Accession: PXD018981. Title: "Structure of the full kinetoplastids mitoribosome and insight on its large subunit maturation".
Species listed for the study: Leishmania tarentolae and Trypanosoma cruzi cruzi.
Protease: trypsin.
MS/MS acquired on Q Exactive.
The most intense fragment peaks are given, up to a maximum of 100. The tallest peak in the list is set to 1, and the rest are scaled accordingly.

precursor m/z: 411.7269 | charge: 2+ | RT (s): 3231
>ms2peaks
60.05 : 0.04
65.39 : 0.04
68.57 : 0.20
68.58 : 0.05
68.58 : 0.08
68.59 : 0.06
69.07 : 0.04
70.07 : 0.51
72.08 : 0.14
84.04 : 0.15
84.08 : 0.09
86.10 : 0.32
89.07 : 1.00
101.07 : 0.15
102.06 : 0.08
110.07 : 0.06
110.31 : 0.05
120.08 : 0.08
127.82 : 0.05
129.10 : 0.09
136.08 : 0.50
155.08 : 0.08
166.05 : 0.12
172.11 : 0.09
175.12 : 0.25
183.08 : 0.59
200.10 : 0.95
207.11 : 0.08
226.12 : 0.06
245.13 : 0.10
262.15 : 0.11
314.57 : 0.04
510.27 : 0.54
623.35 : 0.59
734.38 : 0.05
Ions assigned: 60.05 -> immonium S | 84.04 -> immonium Q-NH3 | 86.10 -> immonium L/I | 101.07 -> immonium Q | 120.08 -> immonium F | 172.11 -> a2 | 175.12 -> y1 | 183.08 -> b2-NH3 | 200.10 -> b2 | 245.13 -> y2-NH3 | 262.15 -> y2 | 510.27 -> y4 | 623.35 -> y5 | 734.38 -> y6-NH3
Assignment: AQITFSR
Certainty: 98%
Mods: none
Elemental formula: C36H59N11O11
Monoisotopic mass: 821.4396 Da
Mass error: -0.4 ppm
Backbone bonds with an ion: 4 of 6
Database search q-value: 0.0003
Taxon: Leishmania tarentolae